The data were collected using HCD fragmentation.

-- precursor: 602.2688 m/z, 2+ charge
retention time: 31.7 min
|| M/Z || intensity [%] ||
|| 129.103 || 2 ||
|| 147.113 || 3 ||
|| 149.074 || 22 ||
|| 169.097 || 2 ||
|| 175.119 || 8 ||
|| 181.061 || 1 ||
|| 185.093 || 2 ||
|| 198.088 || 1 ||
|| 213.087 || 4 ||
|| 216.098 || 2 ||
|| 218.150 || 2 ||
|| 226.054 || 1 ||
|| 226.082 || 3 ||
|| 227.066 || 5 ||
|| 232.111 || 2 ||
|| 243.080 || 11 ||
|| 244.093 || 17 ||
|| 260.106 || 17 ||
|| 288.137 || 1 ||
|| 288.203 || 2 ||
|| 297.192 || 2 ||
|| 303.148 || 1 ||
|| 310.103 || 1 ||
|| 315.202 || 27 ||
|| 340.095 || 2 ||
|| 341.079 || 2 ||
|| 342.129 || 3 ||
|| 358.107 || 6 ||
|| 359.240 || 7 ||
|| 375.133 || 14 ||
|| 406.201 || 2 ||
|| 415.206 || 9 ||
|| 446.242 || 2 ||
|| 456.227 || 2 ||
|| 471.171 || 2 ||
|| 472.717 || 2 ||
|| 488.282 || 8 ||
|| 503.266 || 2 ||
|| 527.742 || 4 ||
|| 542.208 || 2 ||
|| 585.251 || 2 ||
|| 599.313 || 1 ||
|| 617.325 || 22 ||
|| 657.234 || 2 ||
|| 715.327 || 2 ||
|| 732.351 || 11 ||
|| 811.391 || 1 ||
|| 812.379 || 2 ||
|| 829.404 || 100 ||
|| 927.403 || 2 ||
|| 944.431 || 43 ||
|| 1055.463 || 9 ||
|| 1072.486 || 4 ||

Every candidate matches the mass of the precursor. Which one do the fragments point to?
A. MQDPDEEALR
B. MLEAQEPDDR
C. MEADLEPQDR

A
Count of matched b and y ions: 13 for A, 2 for B and 2 for C.

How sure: secure
Fragment ions: y_1 175.119, y_2 288.203, y_3 359.240, y_4 488.282, y_5 617.325, y_6 732.351, y_7 829.404, y_7^2 415.206, y_8 944.431, y_8^2 472.717, y_9 1072.486, b_2 260.106, b_3 375.133, y_5-H2O 599.313, y_6-NH3 715.327, y_7-H2O 811.391, y_7-NH3 812.379, y_7-H2O^2 406.201, y_8-NH3 927.403, y_9-NH3 1055.463, y_9-H2O^2 527.742, b_2-NH3 243.080, b_3-NH3 358.107, a_2 232.111, int. DP-CO 185.093, int. DP 213.087, int. QD-CO 216.098, int. QD 244.093, int. PDE 342.129, int. PDEE 471.171, int. PDEEA 542.208